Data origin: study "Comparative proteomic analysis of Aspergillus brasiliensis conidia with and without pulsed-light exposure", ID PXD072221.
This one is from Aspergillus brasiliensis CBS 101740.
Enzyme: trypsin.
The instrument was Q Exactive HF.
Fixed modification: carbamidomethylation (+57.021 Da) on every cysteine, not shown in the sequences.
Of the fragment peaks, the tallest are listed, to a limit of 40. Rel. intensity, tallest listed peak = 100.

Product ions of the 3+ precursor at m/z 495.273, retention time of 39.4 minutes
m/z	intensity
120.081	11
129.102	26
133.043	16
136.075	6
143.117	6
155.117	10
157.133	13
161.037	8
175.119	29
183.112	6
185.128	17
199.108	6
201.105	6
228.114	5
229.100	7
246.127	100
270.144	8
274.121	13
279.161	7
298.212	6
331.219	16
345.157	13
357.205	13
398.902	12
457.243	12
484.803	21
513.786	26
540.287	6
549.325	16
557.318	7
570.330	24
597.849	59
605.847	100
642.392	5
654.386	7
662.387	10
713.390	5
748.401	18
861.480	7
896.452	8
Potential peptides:
1. CIAIIAEGVPERR (0.99)
Modifications: only the fixed ones | Chemical formula: C63H110N20O19S | Theoretical neutral mass: 1482.7977 Da | Share of listed intensity explained: 63% | Source protein: ATP citrate synthase (ASPBRDRAFT_113236, A0A1L9V0Q9)
Ion assignments: 133.04 [a1+]; 157.13 [IA-CO internal]; 175.12 [y1+]; 185.13 [IA internal]; 246.13 [a2+]; 274.12 [b2+]; 279.16 [y4++]; 298.21 [IAI internal]; 331.22 [y2+]; 345.16 [b3+]; 357.21 [y6++]; 457.24 [y8++]; 513.79 [y9++]; 540.29 [y4-NH3+]; 557.32 [y4+]; 570.33 [y10++]; 605.85 [y11++]; 662.39 [y12++]; 896.45 [y8-NH3+]